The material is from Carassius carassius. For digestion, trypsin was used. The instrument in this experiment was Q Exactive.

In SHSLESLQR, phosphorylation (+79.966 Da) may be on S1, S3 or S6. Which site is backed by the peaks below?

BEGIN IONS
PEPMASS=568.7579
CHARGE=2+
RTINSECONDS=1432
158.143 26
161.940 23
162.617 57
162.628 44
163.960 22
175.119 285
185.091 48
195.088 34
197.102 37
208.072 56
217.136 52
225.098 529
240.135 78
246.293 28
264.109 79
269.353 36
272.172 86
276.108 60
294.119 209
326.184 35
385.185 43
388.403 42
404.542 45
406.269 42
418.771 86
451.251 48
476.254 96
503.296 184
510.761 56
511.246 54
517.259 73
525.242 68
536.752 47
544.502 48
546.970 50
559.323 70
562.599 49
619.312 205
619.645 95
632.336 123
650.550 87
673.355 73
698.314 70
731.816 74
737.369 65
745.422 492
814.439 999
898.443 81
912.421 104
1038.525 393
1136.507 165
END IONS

The peptide is SHS[Phospho]LESLQR; the site is S3. S3, not S1, is consistent with b_2 at 225.098, y_8 2+ at 525.242 and y_7 at 912.421. y_4 at 503.296, y_5 at 632.336 and y_6 at 745.422: consistent with S3, not with S6.

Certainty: 0.99
Fragment matches: [(175.119, "y_1 +R"), (503.296, "y_4 +SLQ"), (632.336, "y_5 +E"), (745.422, "y_6 +L"), (912.421, "y_7 +S[Phospho]"), (525.242, "y_8 2+ +H"), (225.098, "b_2 +SH"), (814.439, "y_7-H3PO4"), (476.254, "y_8-H3PO4 2+"), (294.119, "b_3-H3PO4"), (197.102, "a_2"), (1136.507, "p")]